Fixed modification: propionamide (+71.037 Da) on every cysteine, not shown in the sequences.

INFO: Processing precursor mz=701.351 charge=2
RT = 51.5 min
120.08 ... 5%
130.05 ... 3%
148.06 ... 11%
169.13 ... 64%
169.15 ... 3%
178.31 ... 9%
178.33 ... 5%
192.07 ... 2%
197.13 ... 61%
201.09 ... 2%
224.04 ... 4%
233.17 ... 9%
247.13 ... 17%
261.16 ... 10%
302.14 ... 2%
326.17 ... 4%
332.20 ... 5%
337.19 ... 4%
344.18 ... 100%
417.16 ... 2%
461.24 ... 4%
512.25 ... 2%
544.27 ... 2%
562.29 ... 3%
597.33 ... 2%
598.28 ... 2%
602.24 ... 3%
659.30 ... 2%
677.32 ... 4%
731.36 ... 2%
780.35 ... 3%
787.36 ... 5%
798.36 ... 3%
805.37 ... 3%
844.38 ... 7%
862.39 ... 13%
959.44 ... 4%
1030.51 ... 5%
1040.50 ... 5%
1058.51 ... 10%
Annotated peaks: F immonium at 120.08, y1-H2O at 130.05, y1 at 148.06, internal-PV-CO at 169.13, internal-PV at 197.13, internal-AE at 201.09, a2 at 233.17, y2 at 247.13, b2 at 261.16, internal-AET at 302.14, y3-H2O at 326.17, b3 at 332.20, y3 at 344.18, b4 at 461.24, b5-H2O at 544.27, b5 at 562.29, y6 at 597.33, b6-H2O at 659.30, b6 at 677.32, b7-H2O at 787.36, b7 at 805.37, b8-H2O at 844.38, b8 at 862.39, b9 at 959.44, b10-H2O at 1040.50, b10 at 1058.51
Interpretation: FLAETDQGPVPVE (high, 99%)
PTMs: none; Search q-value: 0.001; Observed mass: 1400.687 Da; Residues the ladder does not order: F1-L2

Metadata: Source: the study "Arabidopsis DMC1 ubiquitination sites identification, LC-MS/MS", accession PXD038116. Sample details: organism: Arabidopsis thaliana; material: recombinant DMC1 protein purified from Escherichia coli; treatment: in vitro ubiquitination assay. Digestion of the proteins employed trypsin. The experiment used Orbitrap Fusion Lumos as its mass spectrometer.